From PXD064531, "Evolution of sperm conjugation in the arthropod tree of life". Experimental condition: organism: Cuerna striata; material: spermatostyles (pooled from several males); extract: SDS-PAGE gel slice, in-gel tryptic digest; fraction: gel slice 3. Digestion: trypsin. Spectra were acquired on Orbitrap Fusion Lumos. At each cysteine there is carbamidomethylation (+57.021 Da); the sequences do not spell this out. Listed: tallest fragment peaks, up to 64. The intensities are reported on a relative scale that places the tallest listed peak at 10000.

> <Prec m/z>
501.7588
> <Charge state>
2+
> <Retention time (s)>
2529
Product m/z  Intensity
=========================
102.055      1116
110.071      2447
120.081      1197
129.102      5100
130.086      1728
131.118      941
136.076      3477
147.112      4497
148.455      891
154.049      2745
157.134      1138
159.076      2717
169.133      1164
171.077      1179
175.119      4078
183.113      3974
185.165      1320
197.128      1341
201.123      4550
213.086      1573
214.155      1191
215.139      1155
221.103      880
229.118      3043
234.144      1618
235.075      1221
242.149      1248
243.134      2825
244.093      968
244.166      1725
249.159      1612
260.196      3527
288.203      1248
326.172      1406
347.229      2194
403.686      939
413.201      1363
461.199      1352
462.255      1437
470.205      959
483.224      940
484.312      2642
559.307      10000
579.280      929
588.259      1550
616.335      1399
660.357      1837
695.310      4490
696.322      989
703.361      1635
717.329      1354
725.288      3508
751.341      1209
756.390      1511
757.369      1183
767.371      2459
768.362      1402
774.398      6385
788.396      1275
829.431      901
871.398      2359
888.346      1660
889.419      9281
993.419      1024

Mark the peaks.
129.102: y1-H2O, 130.086: y1-NH3, 147.112: y1, 201.123: a2, 229.118: b2, 234.144: y2, 326.172: int. PDL, 347.229: y3, 413.201: int. PDLS, 462.255: y4, 559.307: y5, 660.357: y6, 756.390: y7-H2O, 757.369: y7-NH3, 774.398: y7, 889.419: y8

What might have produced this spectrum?
LDNTPDLSK
Confidence in the match: high, 99%

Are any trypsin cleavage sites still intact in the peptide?
None were missed.

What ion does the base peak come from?
Ion y5 is the peak at m/z 559.307: the last 5 residues (PDLSK), charge 1+.

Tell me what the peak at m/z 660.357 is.
It is y6 at m/z 660.357: the last 6 residues (TPDLSK), charge 1+.